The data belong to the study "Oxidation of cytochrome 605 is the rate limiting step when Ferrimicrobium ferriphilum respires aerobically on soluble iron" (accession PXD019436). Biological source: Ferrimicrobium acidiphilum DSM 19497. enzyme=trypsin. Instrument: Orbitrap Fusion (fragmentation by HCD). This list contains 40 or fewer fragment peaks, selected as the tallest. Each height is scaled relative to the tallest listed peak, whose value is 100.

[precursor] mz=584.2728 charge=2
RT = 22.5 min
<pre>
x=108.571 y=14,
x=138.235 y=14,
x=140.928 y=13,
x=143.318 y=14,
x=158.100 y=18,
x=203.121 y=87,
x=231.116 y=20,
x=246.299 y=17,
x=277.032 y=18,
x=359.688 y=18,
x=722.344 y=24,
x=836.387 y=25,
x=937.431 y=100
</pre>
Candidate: MVTNELM(ox)GEK, 90%
Precursor error: -0.1 ppm
Intensity explained: 67%
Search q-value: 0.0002
Protein: Transcription termination/antitermination protein NusA (nusA, A0A0D8FWS4)
Protein positions: 241-250
Protein's organism: Ferrimicrobium acidiphilum
Measured neutral mass: 1166.531 Da
Identified fragments:
<pre>
x=108.571 y=14 (unassigned),
x=138.235 y=14 (unassigned),
x=140.928 y=13 (unassigned),
x=143.318 y=14 (unassigned),
x=158.100 y=18 (unassigned),
x=203.121 y=87 (a2),
x=231.116 y=20 (b2),
x=246.299 y=17 (unassigned),
x=277.032 y=18 (unassigned),
x=359.688 y=18 (unassigned),
x=722.344 y=24 (y6),
x=836.387 y=25 (y7),
x=937.431 y=100 (y8)
</pre>